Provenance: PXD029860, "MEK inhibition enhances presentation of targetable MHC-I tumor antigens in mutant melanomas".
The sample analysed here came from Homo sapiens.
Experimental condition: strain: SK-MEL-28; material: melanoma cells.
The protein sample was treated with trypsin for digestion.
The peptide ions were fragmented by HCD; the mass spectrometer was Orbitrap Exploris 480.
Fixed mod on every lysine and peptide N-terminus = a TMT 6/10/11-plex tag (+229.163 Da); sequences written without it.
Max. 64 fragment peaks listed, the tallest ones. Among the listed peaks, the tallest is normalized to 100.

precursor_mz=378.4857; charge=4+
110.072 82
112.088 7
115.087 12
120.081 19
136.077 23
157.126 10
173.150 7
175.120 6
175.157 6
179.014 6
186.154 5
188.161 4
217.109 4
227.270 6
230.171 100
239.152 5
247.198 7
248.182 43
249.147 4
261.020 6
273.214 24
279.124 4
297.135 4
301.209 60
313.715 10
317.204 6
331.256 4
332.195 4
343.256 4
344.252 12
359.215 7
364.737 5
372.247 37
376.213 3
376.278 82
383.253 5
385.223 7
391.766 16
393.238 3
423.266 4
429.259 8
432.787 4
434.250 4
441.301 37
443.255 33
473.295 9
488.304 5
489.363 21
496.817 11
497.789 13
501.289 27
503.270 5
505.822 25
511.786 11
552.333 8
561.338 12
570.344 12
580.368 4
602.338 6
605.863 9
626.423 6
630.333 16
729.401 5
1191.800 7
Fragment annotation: 376.278 is y1 +K, 489.363 is y2 +L, 626.423 is y3 +H, 313.715 is y3²⁺, 391.766 is y4²⁺ +R, 441.301 is y5²⁺ +V, 505.822 is y6²⁺ +E, 570.344 is y7²⁺ +E, 605.863 is y8²⁺ +A, 301.209 is b1 +A, 372.247 is b2 +A, 501.289 is b3 +E, 630.333 is b4 +E, 729.401 is b5 +V, 443.255 is b6²⁺ +R, 511.786 is b7²⁺ +H, 383.253 is y4-NH3²⁺, 432.787 is y5-NH3²⁺, 496.817 is y6-H2O²⁺, 561.338 is y7-H2O²⁺, 434.250 is b6-H2O²⁺, 503.270 is b7-NH3²⁺, 273.214 is a1, 344.252 is a2, 473.295 is a3, 602.338 is a4, 385.223 is internal EVR, 393.238 is internal VRH, 110.072 is H immonium, 112.088 is R-NH3 immonium, 230.171 is cleaved tag
Likeliest peptide: AAEEVRHLK (confident, 99%)
Modifications: only the fixed ones; Elemental formula: C61[13C]8H117N17[15N]2O18; Matched intensity: 73%; Bonds covered: 8 of 8; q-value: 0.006; Protein match: Acyl-CoA-binding protein (DBI, P07108); Location: 9-17; Organism: Homo sapiens; Order taken from the database: none